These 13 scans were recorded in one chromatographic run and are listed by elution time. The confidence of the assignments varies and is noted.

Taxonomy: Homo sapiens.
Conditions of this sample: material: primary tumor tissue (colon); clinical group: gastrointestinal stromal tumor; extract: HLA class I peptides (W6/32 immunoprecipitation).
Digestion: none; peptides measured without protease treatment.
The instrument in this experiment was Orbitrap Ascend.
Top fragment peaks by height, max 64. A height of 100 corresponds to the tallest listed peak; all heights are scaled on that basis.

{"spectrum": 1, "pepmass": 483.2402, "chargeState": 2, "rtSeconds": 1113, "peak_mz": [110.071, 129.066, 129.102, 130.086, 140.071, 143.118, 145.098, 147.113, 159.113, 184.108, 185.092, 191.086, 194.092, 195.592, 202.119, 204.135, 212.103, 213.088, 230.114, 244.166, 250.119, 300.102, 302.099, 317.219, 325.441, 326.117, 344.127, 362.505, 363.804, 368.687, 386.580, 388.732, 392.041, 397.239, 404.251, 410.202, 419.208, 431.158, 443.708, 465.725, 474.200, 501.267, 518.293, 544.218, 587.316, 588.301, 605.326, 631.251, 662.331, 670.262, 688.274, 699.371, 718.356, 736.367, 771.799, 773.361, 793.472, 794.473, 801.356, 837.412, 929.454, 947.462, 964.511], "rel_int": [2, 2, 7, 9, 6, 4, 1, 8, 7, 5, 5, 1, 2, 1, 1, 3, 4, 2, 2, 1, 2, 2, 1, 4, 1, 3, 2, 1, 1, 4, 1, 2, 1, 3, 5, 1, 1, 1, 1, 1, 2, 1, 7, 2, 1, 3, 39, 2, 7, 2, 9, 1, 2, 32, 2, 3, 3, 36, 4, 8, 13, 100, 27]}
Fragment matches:
  147.113 y1
  317.219 y3
  404.251 y4
  518.293 y5
  605.326 y6
  736.367 y7
  368.687 y7++
  837.412 y8
  419.208 y8++
  230.114 b2
  129.102 y1-H2O
  130.086 y1-NH3
  501.267 y5-NH3
  587.316 y6-H2O
  588.301 y6-NH3
  718.356 y7-H2O
  410.202 y8-H2O++
  212.103 b2-H2O
  213.088 b2-NH3
  344.127 b3-NH3
  431.158 b4-NH3
  544.218 b5-H2O
  631.251 b6-H2O
  688.274 b7-H2O
  801.356 b8-H2O
  202.119 a2
Sequence: QTMSNSGIK
Reliability: almost certain

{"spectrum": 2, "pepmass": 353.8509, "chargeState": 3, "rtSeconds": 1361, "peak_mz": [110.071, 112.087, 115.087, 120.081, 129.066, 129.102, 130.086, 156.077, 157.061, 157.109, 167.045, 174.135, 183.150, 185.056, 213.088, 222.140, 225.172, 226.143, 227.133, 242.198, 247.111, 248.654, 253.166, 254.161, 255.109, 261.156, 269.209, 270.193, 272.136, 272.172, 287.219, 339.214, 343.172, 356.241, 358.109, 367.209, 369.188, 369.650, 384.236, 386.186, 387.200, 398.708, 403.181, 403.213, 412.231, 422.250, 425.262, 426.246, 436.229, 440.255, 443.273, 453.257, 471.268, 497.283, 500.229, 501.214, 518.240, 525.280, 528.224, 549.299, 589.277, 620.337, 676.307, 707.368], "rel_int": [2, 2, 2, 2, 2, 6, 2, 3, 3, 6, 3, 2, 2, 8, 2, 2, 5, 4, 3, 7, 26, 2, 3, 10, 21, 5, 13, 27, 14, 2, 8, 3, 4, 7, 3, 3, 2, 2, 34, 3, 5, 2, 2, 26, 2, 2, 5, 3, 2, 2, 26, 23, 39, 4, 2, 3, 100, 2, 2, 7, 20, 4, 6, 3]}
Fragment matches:
  518.240 y4
  589.277 y5
  676.307 y6
  270.193 b2
  384.236 b3
  471.268 b4
  157.109 y1-H2O
  403.181 y3-H2O
  500.229 y4-H2O
  501.214 y4-NH3
  253.166 b2-NH3
  367.209 b3-NH3
  453.257 b4-H2O
  227.133 b4-H2O++
  525.280 b5-NH3
  242.198 a2
  356.241 a3
  443.273 a4
  213.088 int. PD
  112.087 R-NH3 immonium
Sequence: RLNSAPDMR
Reliability: almost certain

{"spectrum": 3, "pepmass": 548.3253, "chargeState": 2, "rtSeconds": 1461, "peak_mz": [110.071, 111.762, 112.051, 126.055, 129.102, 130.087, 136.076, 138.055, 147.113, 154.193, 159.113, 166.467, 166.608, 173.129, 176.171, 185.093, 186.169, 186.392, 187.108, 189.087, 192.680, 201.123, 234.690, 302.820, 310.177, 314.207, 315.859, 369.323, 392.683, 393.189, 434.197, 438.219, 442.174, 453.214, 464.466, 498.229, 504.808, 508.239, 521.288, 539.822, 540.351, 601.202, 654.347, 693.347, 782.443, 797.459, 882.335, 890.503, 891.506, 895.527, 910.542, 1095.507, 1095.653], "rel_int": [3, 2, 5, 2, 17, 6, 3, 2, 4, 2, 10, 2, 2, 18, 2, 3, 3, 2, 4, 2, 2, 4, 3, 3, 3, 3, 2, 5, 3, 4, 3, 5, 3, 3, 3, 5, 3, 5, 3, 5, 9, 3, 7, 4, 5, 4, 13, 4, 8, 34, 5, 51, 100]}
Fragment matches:
  147.113 y1
  310.177 y2
  654.347 y5
  782.443 y6
  895.527 y7
  504.808 y8++
  201.123 b2
  314.207 b3
  129.102 y1-H2O
  130.087 y1-NH3
  173.129 a2
  508.239 int. ESKY
  136.076 Y immonium
Sequence: SILKESKYK
Reliability: highly likely

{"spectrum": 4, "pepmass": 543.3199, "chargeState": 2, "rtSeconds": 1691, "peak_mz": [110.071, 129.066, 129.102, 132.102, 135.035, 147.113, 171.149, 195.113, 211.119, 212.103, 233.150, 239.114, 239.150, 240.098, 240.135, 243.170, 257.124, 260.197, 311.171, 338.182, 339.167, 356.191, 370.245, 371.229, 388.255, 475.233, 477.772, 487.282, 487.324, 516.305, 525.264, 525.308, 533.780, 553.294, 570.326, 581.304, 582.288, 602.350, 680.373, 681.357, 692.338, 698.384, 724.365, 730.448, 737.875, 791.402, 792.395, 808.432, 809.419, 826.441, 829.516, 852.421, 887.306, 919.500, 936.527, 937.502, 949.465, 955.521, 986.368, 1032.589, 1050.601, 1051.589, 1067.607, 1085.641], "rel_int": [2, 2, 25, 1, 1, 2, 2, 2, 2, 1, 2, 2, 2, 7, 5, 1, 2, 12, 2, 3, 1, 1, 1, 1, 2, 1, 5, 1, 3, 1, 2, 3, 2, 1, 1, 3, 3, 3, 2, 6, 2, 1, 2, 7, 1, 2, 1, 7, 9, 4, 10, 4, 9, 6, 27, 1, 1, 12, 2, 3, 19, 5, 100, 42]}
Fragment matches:
  132.102 y1
  260.197 y2
  388.255 y3
  487.324 y4
  602.350 y5
  730.448 y6
  829.516 y7
  257.124 b2
  356.191 b3
  698.384 b6
  826.441 b7
  477.772 b8++
  243.170 y2-NH3
  370.245 y3-H2O
  371.229 y3-NH3
  239.114 b2-H2O
  240.098 b2-NH3
  338.182 b3-H2O
  339.167 b3-NH3
  581.304 b5-H2O
  582.288 b5-NH3
  680.373 b6-H2O
  681.357 b6-NH3
  808.432 b7-H2O
  809.419 b7-NH3
  936.527 b8-H2O
  937.502 b8-NH3
Sequence: QQVKDVQKL
Reliability: almost certain

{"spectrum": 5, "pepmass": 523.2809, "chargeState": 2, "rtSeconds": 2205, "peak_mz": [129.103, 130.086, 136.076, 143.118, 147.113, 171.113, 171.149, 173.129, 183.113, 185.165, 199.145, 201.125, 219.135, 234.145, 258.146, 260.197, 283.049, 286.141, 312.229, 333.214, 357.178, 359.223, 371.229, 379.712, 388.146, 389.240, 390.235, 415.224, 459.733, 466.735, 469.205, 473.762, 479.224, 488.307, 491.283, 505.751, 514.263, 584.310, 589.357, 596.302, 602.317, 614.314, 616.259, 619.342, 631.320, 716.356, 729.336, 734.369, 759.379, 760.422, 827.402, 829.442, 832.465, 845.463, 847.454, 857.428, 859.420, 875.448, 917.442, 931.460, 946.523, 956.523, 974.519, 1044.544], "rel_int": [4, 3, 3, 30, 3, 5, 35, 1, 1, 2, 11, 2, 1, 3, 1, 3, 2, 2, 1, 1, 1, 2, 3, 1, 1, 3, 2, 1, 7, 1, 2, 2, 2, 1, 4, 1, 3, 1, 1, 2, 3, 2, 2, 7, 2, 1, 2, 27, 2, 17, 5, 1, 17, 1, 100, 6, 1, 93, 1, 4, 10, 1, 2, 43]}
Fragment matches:
  147.113 y1
  260.197 y2
  389.240 y3
  488.307 y4
  589.357 y5
  760.422 y7
  875.448 y8
  974.519 y9
  171.113 b2
  286.141 b3
  129.103 y1-H2O
  130.086 y1-NH3
  371.229 y3-H2O
  143.118 a2
  258.146 a3
  388.146 int. DGNT
Sequence: AVDGNTVELK
Reliability: almost certain
Likely co-fragmented peptide: VVLDQTGVSK/2 at m/z 523.30, with b2 199.145, y2 234.145, b3 312.229, y3 333.214, y4 390.235, y5 491.283, y6 619.342, y7 734.369, y8 847.454, y9 946.523

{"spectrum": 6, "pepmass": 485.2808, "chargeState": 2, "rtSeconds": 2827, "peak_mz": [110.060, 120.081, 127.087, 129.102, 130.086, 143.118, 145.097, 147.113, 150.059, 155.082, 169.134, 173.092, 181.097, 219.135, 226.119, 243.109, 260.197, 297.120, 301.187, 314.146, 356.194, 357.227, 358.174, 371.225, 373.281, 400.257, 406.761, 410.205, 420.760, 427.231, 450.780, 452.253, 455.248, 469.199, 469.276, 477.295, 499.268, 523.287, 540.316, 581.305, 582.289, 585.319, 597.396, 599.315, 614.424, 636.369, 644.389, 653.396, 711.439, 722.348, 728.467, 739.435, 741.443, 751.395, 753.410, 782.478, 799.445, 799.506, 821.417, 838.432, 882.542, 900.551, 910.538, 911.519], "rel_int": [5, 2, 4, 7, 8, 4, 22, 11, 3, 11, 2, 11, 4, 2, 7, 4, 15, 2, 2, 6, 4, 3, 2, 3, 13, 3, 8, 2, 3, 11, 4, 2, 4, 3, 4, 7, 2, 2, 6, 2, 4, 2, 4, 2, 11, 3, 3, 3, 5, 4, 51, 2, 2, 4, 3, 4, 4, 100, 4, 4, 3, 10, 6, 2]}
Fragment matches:
  147.113 y1
  301.187 y3
  799.445 y7
  129.102 y1-H2O
  130.086 y1-NH3
  143.118 a2
  120.081 F immonium
Sequence: AVFTHLPGK
Reliability: about even

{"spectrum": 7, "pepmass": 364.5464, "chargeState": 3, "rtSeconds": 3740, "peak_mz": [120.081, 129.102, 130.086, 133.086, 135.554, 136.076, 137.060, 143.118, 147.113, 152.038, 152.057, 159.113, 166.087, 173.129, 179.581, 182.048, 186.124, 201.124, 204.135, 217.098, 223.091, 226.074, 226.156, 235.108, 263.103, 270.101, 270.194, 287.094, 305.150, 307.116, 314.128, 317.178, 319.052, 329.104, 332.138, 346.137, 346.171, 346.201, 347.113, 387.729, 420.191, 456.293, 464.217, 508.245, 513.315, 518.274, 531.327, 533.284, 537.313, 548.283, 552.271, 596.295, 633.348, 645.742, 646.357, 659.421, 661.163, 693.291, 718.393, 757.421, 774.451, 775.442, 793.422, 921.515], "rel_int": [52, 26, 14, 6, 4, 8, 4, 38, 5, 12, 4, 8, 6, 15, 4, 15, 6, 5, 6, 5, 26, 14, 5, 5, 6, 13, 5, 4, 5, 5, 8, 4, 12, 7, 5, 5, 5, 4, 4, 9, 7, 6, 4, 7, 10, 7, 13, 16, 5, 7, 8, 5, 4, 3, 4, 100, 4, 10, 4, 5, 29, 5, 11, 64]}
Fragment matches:
  147.113 y1
  204.135 y2
  659.421 y6
  774.451 y7
  387.729 y7++
  921.515 y8
  129.102 y1-H2O
  130.086 y1-NH3
  186.124 y2-H2O
  757.421 y7-NH3
  143.118 a2
  173.129 int. LS-CO
  201.124 int. LS
  235.108 int. FD-CO
  263.103 int. FD
  270.194 int. RL
  456.293 int. VRLS
  518.274 int. FDVR
  120.081 F immonium
Sequence: AVFDVRLSGK
Reliability: almost certain

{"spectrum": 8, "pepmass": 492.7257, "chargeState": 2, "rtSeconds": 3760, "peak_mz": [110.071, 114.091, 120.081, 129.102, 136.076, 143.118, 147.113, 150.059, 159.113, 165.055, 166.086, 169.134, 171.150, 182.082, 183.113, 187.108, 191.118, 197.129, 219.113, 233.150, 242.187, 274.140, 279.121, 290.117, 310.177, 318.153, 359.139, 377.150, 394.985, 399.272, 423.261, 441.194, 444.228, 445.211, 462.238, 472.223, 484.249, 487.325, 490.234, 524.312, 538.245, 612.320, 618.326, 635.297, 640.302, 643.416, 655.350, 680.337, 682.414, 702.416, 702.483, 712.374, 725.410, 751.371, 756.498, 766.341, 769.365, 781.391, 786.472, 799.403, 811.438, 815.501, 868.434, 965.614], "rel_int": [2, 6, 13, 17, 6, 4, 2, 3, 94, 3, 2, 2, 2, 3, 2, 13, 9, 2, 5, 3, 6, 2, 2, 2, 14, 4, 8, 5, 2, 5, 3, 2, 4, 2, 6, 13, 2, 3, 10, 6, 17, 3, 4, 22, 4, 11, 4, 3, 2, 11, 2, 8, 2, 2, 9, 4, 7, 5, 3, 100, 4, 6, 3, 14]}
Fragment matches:
  150.059 y1
  441.194 y4
  538.245 y5
  635.297 y6
  318.153 y6++
  766.341 y7
  219.113 b2
  191.118 a2
  110.071 H immonium
  120.081 F immonium
Sequence: FAMPPPHGM
Reliability: highly likely
Likely co-fragmented peptide: SVSGMTLKY/2 at m/z 493.26, with y1 182.082, b2 187.108, b3 274.140, y2 310.177, y3 423.261, y4 524.312, y5 655.350, y6 712.374, y7 799.403

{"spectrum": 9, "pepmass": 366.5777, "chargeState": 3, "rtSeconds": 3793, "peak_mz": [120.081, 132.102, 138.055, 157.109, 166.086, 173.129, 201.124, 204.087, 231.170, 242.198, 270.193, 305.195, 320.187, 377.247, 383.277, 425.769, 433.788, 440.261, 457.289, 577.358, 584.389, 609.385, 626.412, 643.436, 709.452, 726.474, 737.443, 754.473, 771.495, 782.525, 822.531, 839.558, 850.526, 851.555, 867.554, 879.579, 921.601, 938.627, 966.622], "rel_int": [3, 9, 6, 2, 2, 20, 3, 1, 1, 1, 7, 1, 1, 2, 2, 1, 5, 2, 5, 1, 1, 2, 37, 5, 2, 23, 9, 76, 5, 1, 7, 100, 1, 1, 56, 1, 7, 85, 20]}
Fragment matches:
  132.102 y1
  231.170 y2
  270.193 b2
  383.277 b3
  626.412 b5
  754.473 b6
  867.554 b7
  966.622 b8
  609.385 b5-NH3
  305.195 b5-NH3++
  737.443 b6-NH3
  850.526 b7-NH3
  425.769 b7-NH3++
  242.198 a2
  726.474 a6
  839.558 a7
  938.627 a8
  173.129 int. IS-CO
  201.124 int. IS
Sequence: RIISRQIVL
Reliability: highly likely

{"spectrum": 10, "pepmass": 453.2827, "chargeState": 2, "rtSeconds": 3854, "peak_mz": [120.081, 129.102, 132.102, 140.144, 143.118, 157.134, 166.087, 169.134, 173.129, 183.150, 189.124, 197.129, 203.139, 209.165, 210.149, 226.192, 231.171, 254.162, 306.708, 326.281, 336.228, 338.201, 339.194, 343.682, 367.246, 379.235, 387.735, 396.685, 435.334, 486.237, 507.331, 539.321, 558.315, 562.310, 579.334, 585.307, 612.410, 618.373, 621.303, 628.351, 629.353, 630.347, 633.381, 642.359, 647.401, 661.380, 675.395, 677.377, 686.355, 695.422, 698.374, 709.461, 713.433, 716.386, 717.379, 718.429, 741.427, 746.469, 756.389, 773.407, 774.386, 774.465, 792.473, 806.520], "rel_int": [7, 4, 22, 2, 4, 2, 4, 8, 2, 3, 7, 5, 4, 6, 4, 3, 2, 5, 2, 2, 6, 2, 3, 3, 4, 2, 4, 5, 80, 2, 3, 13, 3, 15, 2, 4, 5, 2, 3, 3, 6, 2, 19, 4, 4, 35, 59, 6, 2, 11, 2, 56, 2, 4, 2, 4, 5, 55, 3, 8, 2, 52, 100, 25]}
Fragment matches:
  132.102 y1
  231.171 y2
  539.321 y6
  695.422 y7
  792.473 y8
  367.246 b3
  618.373 b6
  675.395 b7
  338.201 b7++
  774.465 b8
  387.735 b8++
  183.150 a2
  647.401 a7
  746.469 a8
  562.310 int. PRPPGG
Sequence: IPRPPGGVL
Reliability: highly likely
Alternatives: LPRPPNVL, less likely
The evidence is split between these peptides.

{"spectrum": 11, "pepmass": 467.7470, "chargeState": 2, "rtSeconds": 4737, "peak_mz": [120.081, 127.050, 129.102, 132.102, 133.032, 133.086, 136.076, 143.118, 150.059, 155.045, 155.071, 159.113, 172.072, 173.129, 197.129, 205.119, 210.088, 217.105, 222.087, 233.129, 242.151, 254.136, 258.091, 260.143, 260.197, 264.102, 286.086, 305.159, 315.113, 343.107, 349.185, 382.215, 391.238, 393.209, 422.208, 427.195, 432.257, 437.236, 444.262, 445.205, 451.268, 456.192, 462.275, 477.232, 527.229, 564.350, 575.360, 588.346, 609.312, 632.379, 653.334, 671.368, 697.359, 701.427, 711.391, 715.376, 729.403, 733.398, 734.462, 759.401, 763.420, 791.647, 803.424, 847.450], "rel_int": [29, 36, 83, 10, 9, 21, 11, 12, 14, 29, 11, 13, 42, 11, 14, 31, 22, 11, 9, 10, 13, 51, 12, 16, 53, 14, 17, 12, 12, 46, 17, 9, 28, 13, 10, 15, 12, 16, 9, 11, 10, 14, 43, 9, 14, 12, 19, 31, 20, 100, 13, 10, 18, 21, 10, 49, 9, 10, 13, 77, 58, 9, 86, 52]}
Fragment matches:
  132.102 y1
  260.197 y2
  391.238 y3
  462.275 y4
  575.360 y5
  632.379 y6
  763.420 y7
  382.215 y7++
  172.072 b2
  444.262 y4-H2O
  155.045 b2-NH3
  286.086 b3-NH3
  343.107 b4-NH3
  456.192 b5-NH3
  527.229 b6-NH3
  242.151 int. GLA
Sequence: GNMGLAMKL
Reliability: almost certain

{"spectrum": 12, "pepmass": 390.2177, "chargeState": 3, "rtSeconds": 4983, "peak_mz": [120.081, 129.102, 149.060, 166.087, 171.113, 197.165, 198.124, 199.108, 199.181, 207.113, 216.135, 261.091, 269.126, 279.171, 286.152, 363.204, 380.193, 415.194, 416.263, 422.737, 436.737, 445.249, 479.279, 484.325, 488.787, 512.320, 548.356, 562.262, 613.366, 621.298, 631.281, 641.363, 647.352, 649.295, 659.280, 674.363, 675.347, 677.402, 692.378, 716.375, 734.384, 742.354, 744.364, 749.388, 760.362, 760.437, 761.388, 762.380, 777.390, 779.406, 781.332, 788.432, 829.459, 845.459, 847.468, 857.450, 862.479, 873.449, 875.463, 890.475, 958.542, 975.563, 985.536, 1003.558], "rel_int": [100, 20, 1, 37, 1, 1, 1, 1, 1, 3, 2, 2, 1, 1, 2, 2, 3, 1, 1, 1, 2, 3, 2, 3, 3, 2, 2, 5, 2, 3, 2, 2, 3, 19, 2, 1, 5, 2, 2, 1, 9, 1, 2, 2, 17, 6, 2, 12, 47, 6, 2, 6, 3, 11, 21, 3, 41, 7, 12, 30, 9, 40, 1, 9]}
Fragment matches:
  166.087 y1
  279.171 y2
  548.356 y4
  677.402 y5
  216.135 b2
  363.204 b3
  777.390 b6
  890.475 b7
  1003.558 b8
  788.432 y6-H2O
  198.124 b2-H2O
  199.108 b2-NH3
  760.362 b6-NH3
  380.193 b6-H2O++
  873.449 b7-NH3
  436.737 b7-H2O++
  862.479 a7
  975.563 a8
  286.152 int. ER
  415.194 int. EER
  512.320 int. ERLI
  562.262 int. FEER
  120.081 F immonium
Sequence: KSFEERLIF
Reliability: almost certain

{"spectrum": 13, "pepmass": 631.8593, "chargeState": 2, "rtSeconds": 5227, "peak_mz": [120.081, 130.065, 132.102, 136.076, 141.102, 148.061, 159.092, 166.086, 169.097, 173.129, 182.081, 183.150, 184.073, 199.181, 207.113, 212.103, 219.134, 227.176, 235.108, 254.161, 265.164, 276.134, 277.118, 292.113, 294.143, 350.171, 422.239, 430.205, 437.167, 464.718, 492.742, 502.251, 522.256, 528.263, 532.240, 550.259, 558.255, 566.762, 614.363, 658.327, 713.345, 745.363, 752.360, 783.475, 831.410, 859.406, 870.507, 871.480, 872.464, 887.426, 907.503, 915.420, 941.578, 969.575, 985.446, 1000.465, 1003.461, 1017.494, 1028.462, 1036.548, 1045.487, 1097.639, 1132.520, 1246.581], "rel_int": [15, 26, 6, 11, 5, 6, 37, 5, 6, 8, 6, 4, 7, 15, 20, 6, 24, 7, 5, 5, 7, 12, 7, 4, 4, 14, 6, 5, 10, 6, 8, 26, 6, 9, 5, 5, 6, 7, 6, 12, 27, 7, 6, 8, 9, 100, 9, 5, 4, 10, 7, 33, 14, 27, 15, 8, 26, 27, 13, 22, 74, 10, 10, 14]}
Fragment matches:
  166.086 y1
  294.143 y2
  907.503 y8
  1036.548 y9
  227.176 b2
  783.475 b7
  870.507 b8
  969.575 b9
  1097.639 b10
  276.134 y2-H2O
  277.118 y2-NH3
  199.181 a2
  941.578 a9
  120.081 F immonium
Sequence: ILEGRTISVQF
Reliability: almost certain
Likely co-fragmented peptide: RPFGAESNWSL/2 at m/z 632.31, with y1 132.102, y2 219.134, b2 254.161, b7 745.363, b8 859.406, b9 1045.487, b10 1132.520